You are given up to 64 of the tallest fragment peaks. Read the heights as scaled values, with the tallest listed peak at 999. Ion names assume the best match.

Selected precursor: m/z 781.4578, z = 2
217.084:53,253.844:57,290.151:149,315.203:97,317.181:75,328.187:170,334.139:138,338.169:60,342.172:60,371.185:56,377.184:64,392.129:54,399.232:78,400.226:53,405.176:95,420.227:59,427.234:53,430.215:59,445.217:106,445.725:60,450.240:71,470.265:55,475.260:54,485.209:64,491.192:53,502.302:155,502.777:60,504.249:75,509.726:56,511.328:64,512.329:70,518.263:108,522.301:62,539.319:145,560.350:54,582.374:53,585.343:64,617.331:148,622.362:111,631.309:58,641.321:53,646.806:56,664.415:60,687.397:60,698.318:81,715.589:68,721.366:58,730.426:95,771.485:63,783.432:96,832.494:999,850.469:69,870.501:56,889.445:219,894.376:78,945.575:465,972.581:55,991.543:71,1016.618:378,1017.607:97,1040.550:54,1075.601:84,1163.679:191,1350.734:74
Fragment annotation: 622.362 is y5 | 832.494 is y7 +PL | 945.575 is y8 +L | 1016.618 is y9 +A | 1163.679 is y10 +F | 328.187 is b3 +VLD | 399.232 is b4 +A | 617.331 is b6 +FA | 730.426 is b7 +L | 290.151 is int(AFA) | 334.139 is int(DAF) | 405.176 is int(DAFA) | 539.319 is int(PLTNL)
Peptide call: VLDAFALPLTNLFK
Probability: 90%
Elemental formula: C76H120N16O19
Calculated mass: 1560.8916 Da
Mass error: +6.1 ppm
Intensity explained: 47%
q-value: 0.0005
Protein match: Exportin-2 (CSE1L, P55060)
Position in protein: 176-189
Organism: Homo sapiens
Specificity: one end was not made by the enzyme

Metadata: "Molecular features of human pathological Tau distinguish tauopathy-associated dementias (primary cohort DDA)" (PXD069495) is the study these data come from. organism=Homo sapiens. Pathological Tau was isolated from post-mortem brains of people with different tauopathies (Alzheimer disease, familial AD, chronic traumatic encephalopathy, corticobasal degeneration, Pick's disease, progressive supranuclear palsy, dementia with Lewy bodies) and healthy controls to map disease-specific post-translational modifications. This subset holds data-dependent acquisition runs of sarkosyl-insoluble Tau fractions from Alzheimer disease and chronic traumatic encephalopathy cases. Sample details: material: cerebral cortex; clinical group: Alzheimer disease; extract: sarkosyl-insoluble fraction. The sample was digested using trypsin. Instrument: timsTOF Pro.